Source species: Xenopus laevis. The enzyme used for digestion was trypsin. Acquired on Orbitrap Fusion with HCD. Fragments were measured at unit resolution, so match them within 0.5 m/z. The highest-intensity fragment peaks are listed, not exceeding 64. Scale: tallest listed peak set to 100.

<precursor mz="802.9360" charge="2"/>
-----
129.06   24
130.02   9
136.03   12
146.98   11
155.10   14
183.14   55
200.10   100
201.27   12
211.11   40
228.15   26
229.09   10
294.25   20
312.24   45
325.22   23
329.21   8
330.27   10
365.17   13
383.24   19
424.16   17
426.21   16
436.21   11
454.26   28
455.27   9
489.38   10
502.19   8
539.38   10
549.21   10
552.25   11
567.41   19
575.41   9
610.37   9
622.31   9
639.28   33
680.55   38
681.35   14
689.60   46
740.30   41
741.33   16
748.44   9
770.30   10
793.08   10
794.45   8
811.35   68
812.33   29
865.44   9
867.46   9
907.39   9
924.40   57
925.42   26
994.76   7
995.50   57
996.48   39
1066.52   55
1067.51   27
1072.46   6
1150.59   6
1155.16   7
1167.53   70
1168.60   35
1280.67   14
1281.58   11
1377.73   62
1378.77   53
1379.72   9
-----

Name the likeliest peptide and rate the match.
NLPLTAALATSQNYK (99%)

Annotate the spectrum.
y1: 146.98
y3: 424.16
y4: 552.25
y5: 639.28
y6: 740.30
y7: 811.35
y8: 924.40
y9: 995.50
y10: 1066.52
y11: 1167.53
y12: 1280.67
y13: 1377.73
y13^2+: 689.60
b2: 228.15
b3: 325.22
b5: 539.38
b6: 610.37
b8: 794.45
b9: 865.44
y1-H2O: 129.06
y5-NH3: 622.31
y8-NH3: 907.39
y9-H2O^2+: 489.38
y11-NH3: 1150.59
y11-H2O^2+: 575.41
b2-NH3: 211.11
a2: 200.10
imm. Y: 136.03
y6 isotope: 741.33
y7 isotope: 812.33
y8 isotope: 925.42
y9 isotope: 996.48
y10 isotope: 1067.51
y11 isotope: 1168.60
y12 isotope: 1281.58
y13 isotope: 1378.77

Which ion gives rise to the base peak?
m/z 200.10 = a2; the first 2 residues (NL), charge 1+, minus CO.

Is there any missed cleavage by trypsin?
No site was missed.